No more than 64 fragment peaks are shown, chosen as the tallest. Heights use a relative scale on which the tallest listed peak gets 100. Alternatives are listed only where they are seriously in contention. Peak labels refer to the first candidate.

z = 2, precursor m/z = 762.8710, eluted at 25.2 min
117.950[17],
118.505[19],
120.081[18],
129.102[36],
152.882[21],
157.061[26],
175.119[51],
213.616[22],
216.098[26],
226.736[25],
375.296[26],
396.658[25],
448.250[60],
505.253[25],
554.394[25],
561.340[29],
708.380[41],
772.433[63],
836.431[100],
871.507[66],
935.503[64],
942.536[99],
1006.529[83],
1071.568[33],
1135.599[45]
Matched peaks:
- y1 +R, 175.119
- y4 +SSV, 448.250
- y5 +L, 561.340
- y6 +M[Oxidation], 708.380
- y7 +Q, 836.431
- y8 +V, 935.503
- y9 +A, 1006.529
- y10 +E, 1135.599
- y7-CH4SO, 772.433
- y8-CH4SO, 871.507
- y9-CH4SO, 942.536
- b2-H2O, 157.061
- int SQ, 216.098
Best candidate: SSSQEAVQM[Oxidation]LSSVR - 99%
Formula: C60H105N19O25S
Calculated mass: 1523.7250 Da
Matched intensity: 72%
Taxon: Homo sapiens
Measured neutral mass: 1523.727 Da
Order not shown by the fragments: S1-Q4, S11-V13

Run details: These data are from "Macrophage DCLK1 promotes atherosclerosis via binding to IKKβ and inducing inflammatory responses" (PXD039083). Sample species: Homo sapiens. Conditions of this sample: strain: HEK293T; material: cell lysate immunoprecipitate; genotype: Flag-DCLK1 overexpression; extract: co-immunoprecipitation. For digestion, trypsin was used. Instrument: Q Exactive Plus (fragmentation by HCD).